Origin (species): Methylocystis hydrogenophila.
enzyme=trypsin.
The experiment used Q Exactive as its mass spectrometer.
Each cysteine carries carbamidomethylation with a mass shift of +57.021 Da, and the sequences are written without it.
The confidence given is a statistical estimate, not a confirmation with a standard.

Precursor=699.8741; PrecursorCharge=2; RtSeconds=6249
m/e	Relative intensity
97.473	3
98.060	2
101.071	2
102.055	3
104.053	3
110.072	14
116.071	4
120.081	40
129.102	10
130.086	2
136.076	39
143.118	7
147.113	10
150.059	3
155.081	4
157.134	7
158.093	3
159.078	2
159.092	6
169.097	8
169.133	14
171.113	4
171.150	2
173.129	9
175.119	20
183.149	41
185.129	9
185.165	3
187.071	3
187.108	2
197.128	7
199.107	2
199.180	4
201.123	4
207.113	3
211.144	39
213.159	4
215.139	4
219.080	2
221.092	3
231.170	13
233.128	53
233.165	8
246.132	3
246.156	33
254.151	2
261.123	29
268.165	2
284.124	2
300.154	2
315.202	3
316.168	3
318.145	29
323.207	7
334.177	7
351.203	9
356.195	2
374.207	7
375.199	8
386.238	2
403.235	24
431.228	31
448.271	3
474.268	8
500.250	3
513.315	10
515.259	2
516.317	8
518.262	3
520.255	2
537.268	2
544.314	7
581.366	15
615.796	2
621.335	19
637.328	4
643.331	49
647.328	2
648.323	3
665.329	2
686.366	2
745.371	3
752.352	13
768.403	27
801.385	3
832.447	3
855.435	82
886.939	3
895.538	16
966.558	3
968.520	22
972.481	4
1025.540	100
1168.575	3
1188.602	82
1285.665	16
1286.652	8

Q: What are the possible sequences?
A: LPYGLSFFVEAR (almost certain)

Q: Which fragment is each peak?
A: 102.055 is E immonium, 120.081 is F immonium, 136.076 is Y immonium, 143.118 is int(GL-CO), 158.093 is y1-NH3+, 171.113 is int(GL), 173.129 is int(LS-CO), 175.119 is y1+, 183.149 is a2+, 201.123 is int(LS), 211.144 is b2+, 221.092 is int(YG), 233.128 is int(PY-CO), 246.156 is y2+, 261.123 is int(PY), 300.154 is int(VEA), 318.145 is int(PYG), 334.177 is int(YGL), 356.195 is b3-H2O+, 374.207 is b3+, 375.199 is y3+, 403.235 is a4+, 431.228 is b4+, 474.268 is y4+, 516.317 is a5+, 518.262 is int(PYGLS), 544.314 is b5+, 621.335 is y5+, 643.331 is y11++, 665.329 is int(PYGLSF), 768.403 is y6+, 855.435 is y7+, 968.520 is y8+, 1025.540 is y9+, 1188.602 is y10+, 1285.665 is y11+